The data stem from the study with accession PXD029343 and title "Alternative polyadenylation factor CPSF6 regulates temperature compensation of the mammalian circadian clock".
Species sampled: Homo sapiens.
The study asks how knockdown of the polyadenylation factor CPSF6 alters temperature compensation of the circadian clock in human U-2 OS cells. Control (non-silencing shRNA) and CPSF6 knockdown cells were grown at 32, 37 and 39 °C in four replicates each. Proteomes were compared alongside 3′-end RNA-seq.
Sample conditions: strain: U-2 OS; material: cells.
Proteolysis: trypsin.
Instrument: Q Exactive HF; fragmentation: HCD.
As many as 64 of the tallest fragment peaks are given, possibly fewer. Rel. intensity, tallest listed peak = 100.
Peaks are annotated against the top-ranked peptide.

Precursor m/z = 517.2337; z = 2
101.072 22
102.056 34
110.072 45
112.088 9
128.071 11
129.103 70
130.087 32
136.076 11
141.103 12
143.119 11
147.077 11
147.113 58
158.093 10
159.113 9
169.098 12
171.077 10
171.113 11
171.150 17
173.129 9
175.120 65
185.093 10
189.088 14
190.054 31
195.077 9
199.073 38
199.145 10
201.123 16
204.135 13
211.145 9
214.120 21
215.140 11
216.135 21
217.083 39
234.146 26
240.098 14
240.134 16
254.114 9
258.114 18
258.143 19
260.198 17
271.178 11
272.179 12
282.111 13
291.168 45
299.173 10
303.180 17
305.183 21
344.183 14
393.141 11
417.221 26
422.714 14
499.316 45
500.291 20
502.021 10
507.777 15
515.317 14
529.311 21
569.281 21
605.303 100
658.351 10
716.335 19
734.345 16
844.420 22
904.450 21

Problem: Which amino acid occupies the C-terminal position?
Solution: R, that is, arginine.

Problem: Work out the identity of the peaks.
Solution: 175.120 y1+, 303.180 y2+, 417.221 y3+, 605.303 y5+, 734.345 y6+, 158.093 y1-NH3+, 716.335 y6-H2O+, 195.077 b2-H2O+, 282.111 b3-H2O+, 185.093 a2+, 101.072 imm Q, 102.056 imm E, 112.088 imm R-NH3

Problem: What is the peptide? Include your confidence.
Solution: [Gln->pyro-Glu]-QTSESTNQR 99%

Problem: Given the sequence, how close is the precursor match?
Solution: The calculated m/z comes out at 517.2309, for an error of +5.4 ppm.

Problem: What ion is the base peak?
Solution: m/z 605.303 is assigned as y5+, that is, the last 5 residues (STNQR), charge 1+.

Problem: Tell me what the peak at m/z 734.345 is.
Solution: Ion: y6+. m/z: 734.345. Corresponds to the last 6 residues (ESTNQR), charge 1+.